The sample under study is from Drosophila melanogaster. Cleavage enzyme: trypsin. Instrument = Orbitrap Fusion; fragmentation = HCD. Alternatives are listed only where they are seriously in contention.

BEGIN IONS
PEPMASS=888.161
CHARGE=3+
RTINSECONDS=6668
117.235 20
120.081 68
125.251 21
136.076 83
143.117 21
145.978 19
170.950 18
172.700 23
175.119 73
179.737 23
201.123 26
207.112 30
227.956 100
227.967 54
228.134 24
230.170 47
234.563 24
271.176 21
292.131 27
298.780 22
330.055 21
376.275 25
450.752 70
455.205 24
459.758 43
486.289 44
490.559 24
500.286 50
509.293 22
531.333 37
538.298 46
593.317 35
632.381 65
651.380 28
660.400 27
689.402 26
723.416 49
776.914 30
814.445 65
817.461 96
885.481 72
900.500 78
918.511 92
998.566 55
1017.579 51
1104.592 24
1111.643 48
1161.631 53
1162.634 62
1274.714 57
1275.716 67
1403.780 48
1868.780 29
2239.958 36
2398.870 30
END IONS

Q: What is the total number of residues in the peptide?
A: It contains 22 residues.

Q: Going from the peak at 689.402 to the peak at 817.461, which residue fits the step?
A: Taking the difference yields 128.059, in agreement with glutamine (Q), residue mass 128.059.

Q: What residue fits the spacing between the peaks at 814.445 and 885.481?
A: The residue matching the gap of 71.036 is alanine (A), residue mass 71.037.

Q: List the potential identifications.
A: [TMT6plex]-SLTTGQTVSGVQYLLAYLSYIR - 99%

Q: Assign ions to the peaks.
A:
- 175.119: y1
- 538.298: y4
- 651.380: y5
- 814.445: y6
- 885.481: y7
- 998.566: y8
- 1111.643: y9
- 1274.714: y10
- 531.333: b3
- 632.381: b4
- 689.402: b5
- 817.461: b6
- 918.511: b7
- 1017.579: b8
- 1161.631: b10
- 271.176: y2-NH3
- 900.500: b7-H2O
- 201.123: TV internal
- 228.134: VQ internal
- 292.131: QY internal
- 136.076: immonium Y
- 230.170: cleaved tag
- 1162.634: b10 M+1
- 1275.716: y10 M+1

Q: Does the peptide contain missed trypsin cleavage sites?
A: No missed cleavages.

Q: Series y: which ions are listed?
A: y1, y4, y5, y6, y7, y8, y9 and y10.

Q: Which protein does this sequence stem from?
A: Signal recognition particle subunit SRP68 (Srp68, Q9VSS2), residues 335 to 356.

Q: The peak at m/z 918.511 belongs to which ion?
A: m/z 918.511 represents b7, namely the first 7 residues (SLTTGQT), charge 1+.